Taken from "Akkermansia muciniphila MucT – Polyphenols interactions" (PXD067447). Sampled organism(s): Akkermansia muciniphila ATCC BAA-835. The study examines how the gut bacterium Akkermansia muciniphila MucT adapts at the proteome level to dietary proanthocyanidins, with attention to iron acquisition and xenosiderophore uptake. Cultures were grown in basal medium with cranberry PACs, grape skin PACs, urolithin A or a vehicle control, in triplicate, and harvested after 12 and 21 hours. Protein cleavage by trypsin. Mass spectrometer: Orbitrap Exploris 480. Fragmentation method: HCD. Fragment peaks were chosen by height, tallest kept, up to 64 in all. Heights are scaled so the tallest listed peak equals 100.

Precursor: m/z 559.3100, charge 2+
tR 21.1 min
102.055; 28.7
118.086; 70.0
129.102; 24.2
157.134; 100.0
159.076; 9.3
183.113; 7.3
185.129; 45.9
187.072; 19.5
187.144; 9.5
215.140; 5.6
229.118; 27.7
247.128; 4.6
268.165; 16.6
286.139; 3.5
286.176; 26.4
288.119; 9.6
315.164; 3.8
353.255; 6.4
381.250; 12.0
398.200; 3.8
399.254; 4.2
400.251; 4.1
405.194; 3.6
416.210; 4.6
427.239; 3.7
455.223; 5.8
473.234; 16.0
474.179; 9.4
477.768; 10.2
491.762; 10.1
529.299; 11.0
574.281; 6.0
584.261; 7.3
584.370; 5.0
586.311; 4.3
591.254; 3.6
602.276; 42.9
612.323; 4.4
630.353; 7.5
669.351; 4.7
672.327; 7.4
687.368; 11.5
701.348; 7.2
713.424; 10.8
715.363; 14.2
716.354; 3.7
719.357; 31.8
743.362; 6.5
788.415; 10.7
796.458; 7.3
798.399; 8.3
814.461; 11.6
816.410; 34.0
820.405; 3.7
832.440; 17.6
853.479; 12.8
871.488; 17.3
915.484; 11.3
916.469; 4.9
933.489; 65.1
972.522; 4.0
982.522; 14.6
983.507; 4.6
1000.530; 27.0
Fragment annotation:
y1	118.09
y2	247.13
y4	405.19
y7	719.36
y8	832.44
y9	933.49
b2	185.13
b3	286.18
b6	584.37
b7	713.42
b8	814.46
b9	871.49
b10	1000.53
y2-H2O	229.12
y3-H2O	286.14
y7-H2O	701.35
y9-H2O	915.48
y9-NH3	916.47
b3-H2O	268.17
b4-H2O	381.25
b8-H2O	796.46
b9-H2O	853.48
b9-H2O(2+)	427.24
b10-H2O	982.52
b10-NH3	983.51
b10-H2O(2+)	491.76
a2	157.13
internal TG	159.08
internal GE	187.07
internal LT-CO	187.14
internal LT	215.14
internal GET	288.12
internal KGE	315.16
internal KGET	416.21
immonium E	102.06
Peptide matches:
1) ALTIKGETGEV | confident, 99%
Elemental formula: C48H84N12O18 | Calculated mass: 1116.6027 Da | Error: +2.5 ppm | Explained intensity: 70% | Organism: Akkermansia muciniphila | Order taken from the database: A1-L2, K5-G6